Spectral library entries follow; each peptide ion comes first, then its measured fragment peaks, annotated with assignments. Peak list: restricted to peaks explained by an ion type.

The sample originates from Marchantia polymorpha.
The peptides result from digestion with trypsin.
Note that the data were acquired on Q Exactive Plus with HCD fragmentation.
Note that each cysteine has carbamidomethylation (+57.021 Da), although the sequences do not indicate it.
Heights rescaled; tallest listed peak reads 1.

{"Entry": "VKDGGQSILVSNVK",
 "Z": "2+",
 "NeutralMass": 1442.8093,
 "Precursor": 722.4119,
 "peaks": [
  {"mz": 129.102, "intensity": 1.000, "annotation": "y1-H2O"},
  {"mz": 147.112, "intensity": 0.209, "annotation": "y1"},
  {"mz": 228.171, "intensity": 0.121, "annotation": "b2"},
  {"mz": 343.198, "intensity": 0.125, "annotation": "b3"},
  {"mz": 447.256, "intensity": 0.155, "annotation": "y4"},
  {"mz": 659.404, "intensity": 0.134, "annotation": "y6"},
  {"mz": 672.871, "intensity": 0.354, "annotation": "y13(2+)"},
  {"mz": 713.895, "intensity": 0.116, "annotation": "parent-NH3(2+)"},
  {"mz": 859.521, "intensity": 0.144, "annotation": "y8"},
  {"mz": 1101.626, "intensity": 0.152, "annotation": "y11"},
  {"mz": 1216.656, "intensity": 0.547, "annotation": "y12"}
]}
Reliability: 99%

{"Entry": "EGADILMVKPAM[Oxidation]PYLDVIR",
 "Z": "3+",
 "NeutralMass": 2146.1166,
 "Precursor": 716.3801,
 "peaks": [
  {"mz": 169.060, "intensity": 0.152, "annotation": "b2-H2O"},
  {"mz": 175.119, "intensity": 0.168, "annotation": "y1"},
  {"mz": 187.071, "intensity": 0.362, "annotation": "b2"},
  {"mz": 217.137, "intensity": 0.122, "annotation": "internal LM-CO"},
  {"mz": 228.170, "intensity": 0.397, "annotation": "internal VK"},
  {"mz": 240.097, "intensity": 0.180, "annotation": "b3-H2O"},
  {"mz": 245.131, "intensity": 0.451, "annotation": "internal LM"},
  {"mz": 316.132, "intensity": 0.217, "annotation": "internal PAM[Oxidation]"},
  {"mz": 342.202, "intensity": 0.125, "annotation": "internal DIL"},
  {"mz": 344.199, "intensity": 0.130, "annotation": "internal LMV"},
  {"mz": 355.124, "intensity": 0.991, "annotation": "b4-H2O"},
  {"mz": 373.134, "intensity": 0.451, "annotation": "b4"},
  {"mz": 387.270, "intensity": 0.231, "annotation": "y3"},
  {"mz": 438.252, "intensity": 0.133, "annotation": "y7(2+)"},
  {"mz": 444.227, "intensity": 0.107, "annotation": "internal KPAM[Oxidation]"},
  {"mz": 458.223, "intensity": 0.225, "annotation": "a5"},
  {"mz": 468.208, "intensity": 0.421, "annotation": "b5-H2O"},
  {"mz": 486.217, "intensity": 0.197, "annotation": "b5"},
  {"mz": 563.816, "intensity": 0.109, "annotation": "y10-CH4SO(2+)"},
  {"mz": 581.292, "intensity": 0.190, "annotation": "b6-H2O"},
  {"mz": 595.814, "intensity": 0.497, "annotation": "y10(2+)"},
  {"mz": 615.382, "intensity": 0.179, "annotation": "y5"},
  {"mz": 627.861, "intensity": 0.178, "annotation": "y11-CH4SO(2+)"},
  {"mz": 659.861, "intensity": 0.580, "annotation": "y11(2+)"},
  {"mz": 709.396, "intensity": 0.204, "annotation": "y12(2+)"},
  {"mz": 742.916, "intensity": 0.108, "annotation": "y13-CH4SO(2+)"},
  {"mz": 774.916, "intensity": 0.431, "annotation": "y13(2+)"},
  {"mz": 799.458, "intensity": 0.238, "annotation": "y14-CH4SO(2+)"},
  {"mz": 831.457, "intensity": 0.563, "annotation": "y14(2+)"},
  {"mz": 875.496, "intensity": 0.932, "annotation": "y7"},
  {"mz": 1126.624, "intensity": 0.736, "annotation": "y10-CH4SO"},
  {"mz": 1190.621, "intensity": 1.000, "annotation": "y10"}
]}
Reliability: 99%

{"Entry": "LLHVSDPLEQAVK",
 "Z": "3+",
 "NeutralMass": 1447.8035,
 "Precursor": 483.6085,
 "peaks": [
  {"mz": 102.055, "intensity": 0.131, "annotation": "immonium E"},
  {"mz": 110.071, "intensity": 0.214, "annotation": "immonium H"},
  {"mz": 129.102, "intensity": 0.249, "annotation": "y1-H2O"},
  {"mz": 130.086, "intensity": 0.176, "annotation": "y1-NH3"},
  {"mz": 147.112, "intensity": 0.415, "annotation": "y1"},
  {"mz": 237.134, "intensity": 0.102, "annotation": "internal HV"},
  {"mz": 246.180, "intensity": 0.168, "annotation": "y2"},
  {"mz": 311.133, "intensity": 0.303, "annotation": "internal EQA-H2O"},
  {"mz": 317.217, "intensity": 0.204, "annotation": "y3"},
  {"mz": 329.144, "intensity": 0.210, "annotation": "internal EQA"},
  {"mz": 333.184, "intensity": 0.127, "annotation": "b6(2+)"},
  {"mz": 364.233, "intensity": 0.342, "annotation": "b3"},
  {"mz": 381.709, "intensity": 0.195, "annotation": "b7(2+)"},
  {"mz": 392.730, "intensity": 0.229, "annotation": "y7(2+)"},
  {"mz": 439.191, "intensity": 0.235, "annotation": "internal HVSD"},
  {"mz": 445.275, "intensity": 0.191, "annotation": "y4"},
  {"mz": 463.301, "intensity": 0.109, "annotation": "b4"},
  {"mz": 539.279, "intensity": 0.097, "annotation": "internal PLEQA"},
  {"mz": 556.306, "intensity": 0.239, "annotation": "y5-H2O"},
  {"mz": 574.318, "intensity": 1.000, "annotation": "y5"},
  {"mz": 647.350, "intensity": 0.270, "annotation": "b6-H2O"},
  {"mz": 665.360, "intensity": 0.784, "annotation": "b6"},
  {"mz": 687.400, "intensity": 0.247, "annotation": "y6"},
  {"mz": 762.412, "intensity": 0.352, "annotation": "b7"},
  {"mz": 784.451, "intensity": 0.129, "annotation": "y7"}
]}
Reliability: 99%